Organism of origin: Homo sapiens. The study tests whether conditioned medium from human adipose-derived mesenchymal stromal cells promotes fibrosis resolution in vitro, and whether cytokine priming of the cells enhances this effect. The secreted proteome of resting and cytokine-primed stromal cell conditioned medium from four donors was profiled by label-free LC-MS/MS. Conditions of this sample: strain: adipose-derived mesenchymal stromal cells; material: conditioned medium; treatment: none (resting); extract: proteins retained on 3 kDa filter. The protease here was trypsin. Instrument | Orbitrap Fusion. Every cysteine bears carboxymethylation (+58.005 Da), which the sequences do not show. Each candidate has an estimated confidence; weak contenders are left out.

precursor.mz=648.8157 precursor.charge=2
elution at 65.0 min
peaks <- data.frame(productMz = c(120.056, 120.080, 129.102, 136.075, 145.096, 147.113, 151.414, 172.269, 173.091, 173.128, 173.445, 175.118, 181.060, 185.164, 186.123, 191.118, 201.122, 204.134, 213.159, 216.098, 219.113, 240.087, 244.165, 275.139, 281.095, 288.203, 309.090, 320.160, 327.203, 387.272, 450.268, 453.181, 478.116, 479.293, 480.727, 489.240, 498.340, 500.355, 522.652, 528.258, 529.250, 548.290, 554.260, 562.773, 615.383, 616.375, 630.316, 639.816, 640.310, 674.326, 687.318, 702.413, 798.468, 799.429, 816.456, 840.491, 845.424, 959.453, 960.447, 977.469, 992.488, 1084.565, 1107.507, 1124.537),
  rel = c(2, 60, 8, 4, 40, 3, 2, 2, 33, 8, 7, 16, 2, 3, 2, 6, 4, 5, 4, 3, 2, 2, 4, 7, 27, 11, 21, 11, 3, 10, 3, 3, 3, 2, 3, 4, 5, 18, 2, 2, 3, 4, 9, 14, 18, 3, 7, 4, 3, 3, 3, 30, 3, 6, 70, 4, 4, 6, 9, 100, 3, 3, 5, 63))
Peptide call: TAFCNSDLVIR - 0.99
Calculated monoisotopic mass: 1295.6180 Da
Precursor mass error: -0.9 ppm
Matched intensity: 82%
Bonds covered: 9 of 10
Protein's organism: Homo sapiens
What each peak is:
- y8, 977.469
- y7, 816.456
- y9, 1124.537
- immonium F, 120.080
- a2, 145.096
- b2, 173.091
- y6, 702.413
- FC-CO internal, 281.095
- FC internal, 309.090
- y5, 615.383
- y4, 500.355
- y1, 175.118
- y9++, 562.773
- b3, 320.160
- y2, 288.203
- y3, 387.272
- y9-NH3++, 554.260
- y8-NH3, 960.447
- y7-NH3, 799.429
- y8-H2O, 959.453
- AF-CO internal, 191.118
- y9-NH3, 1107.507
- y8++, 489.240
- precursor-H2O++, 639.816
- LV internal, 213.159
- LV-CO internal, 185.164
- y8-NH3++, 480.727
- AF internal, 219.113